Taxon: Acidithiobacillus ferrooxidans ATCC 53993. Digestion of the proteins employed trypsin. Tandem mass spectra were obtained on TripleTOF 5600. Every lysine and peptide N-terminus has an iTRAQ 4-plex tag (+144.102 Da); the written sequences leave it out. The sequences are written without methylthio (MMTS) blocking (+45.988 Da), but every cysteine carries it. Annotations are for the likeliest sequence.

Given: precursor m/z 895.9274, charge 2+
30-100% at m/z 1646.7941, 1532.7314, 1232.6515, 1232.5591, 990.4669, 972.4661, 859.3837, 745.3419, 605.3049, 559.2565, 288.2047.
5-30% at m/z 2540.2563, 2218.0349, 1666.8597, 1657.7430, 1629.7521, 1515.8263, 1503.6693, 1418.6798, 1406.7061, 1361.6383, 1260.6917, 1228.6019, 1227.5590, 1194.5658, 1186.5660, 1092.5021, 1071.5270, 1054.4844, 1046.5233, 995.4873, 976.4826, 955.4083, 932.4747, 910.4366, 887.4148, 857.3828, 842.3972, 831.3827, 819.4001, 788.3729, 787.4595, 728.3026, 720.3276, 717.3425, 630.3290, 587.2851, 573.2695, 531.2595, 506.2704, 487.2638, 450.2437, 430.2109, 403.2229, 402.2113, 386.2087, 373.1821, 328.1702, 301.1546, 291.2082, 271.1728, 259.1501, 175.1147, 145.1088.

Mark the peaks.
288.2047 y2 | 605.3049 y5 | 859.3837 b6 | 559.2565 b4 | 972.4661 b7 | 1532.7314 y13 | 745.3419 b5 | 1503.6693 b12 | 932.4747 y8 | 720.3276 y6 | 1186.5660 b9 | 430.2109 b3 | 386.2087 y3-NH3 | 145.1088 tag ion | 1418.6798 y12 | 819.4001 y7 | 717.3425 a5 | 1046.5233 y9 | 403.2229 y3 | 259.1501 b1 | 1071.5270 b8 | 531.2595 a4 | 1361.6383 y11 | 728.3026 b5-NH3 | 887.4148 prec-NH3^2 | 831.3827 a6 | 271.1728 y2-NH3

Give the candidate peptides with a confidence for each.
NNGEWNLVDMADIR
Confidence: very strong

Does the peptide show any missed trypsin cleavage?
Zero missed sites.

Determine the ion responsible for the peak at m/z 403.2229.
The peak at m/z 403.2229 is assigned to y3, which represents the last 3 residues (DIR), charge 1+.

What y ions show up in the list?
y2, y3, y5, y6, y7, y8, y9, y11, y12 and y13.